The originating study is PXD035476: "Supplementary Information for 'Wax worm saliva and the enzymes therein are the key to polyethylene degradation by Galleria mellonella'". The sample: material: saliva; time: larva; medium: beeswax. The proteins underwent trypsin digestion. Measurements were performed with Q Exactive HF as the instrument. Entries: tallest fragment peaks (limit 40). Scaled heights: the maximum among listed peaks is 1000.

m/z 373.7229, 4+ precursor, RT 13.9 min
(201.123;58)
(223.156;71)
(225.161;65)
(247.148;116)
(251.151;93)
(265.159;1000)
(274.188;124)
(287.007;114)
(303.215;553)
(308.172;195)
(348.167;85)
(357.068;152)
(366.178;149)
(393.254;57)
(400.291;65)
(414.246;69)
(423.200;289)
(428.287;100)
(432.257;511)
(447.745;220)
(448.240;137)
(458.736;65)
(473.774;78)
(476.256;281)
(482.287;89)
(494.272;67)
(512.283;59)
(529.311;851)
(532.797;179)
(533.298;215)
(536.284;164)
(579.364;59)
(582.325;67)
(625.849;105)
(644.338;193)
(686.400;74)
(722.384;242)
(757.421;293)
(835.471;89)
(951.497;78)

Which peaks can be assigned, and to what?
m/z 303.215: y2+ +KR
m/z 432.257: y3+ +E
m/z 529.311: y4+ +P
m/z 265.159: y4++
m/z 644.338: y5+ +D
m/z 757.421: y6+ +L
m/z 447.745: y7++ +H
m/z 951.497: y8+ +G
m/z 476.256: y8++
m/z 532.797: y9++ +I
m/z 625.849: y11++ +SV
m/z 428.287: b4+
m/z 482.287: b9++
m/z 414.246: y3-H2O+
m/z 512.283: y4-NH3+
m/z 225.161: b2-NH3+
m/z 473.774: b9-NH3++
m/z 400.291: a4+
m/z 201.123: internal-LS
m/z 223.156: internal-HL-CO
m/z 251.151: internal-HL
m/z 308.172: internal-IGH
m/z 366.178: internal-HLD
m/z 423.200: internal-GHLD
m/z 533.298: y9++ isotope

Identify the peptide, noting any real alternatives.
KLSVIGHLDPEKR (confident)

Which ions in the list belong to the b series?
b4 and b9.

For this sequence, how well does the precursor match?
The error is +3.7 ppm relative to the theoretical m/z of 373.7215.

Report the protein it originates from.
Apolipophorin (Q68YP1), residues 541 to 553 (other genes whose proteins hold it: 1).